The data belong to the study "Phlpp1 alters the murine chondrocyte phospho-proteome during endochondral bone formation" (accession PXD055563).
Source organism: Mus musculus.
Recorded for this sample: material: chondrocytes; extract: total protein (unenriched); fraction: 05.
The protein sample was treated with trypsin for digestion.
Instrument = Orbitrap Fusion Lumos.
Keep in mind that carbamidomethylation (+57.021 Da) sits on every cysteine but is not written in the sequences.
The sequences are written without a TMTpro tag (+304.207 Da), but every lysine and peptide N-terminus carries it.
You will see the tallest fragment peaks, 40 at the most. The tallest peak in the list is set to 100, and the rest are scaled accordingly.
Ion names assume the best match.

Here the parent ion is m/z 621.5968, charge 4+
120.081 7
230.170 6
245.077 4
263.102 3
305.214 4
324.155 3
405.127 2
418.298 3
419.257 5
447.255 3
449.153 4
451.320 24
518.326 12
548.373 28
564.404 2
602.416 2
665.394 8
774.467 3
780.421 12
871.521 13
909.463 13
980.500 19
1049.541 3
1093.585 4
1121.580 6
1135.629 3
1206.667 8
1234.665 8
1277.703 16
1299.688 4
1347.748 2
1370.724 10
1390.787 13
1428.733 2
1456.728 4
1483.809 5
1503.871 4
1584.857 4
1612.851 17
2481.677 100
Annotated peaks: none
Peptide matches: not identified
Precursor neutral mass: 2482.358 Da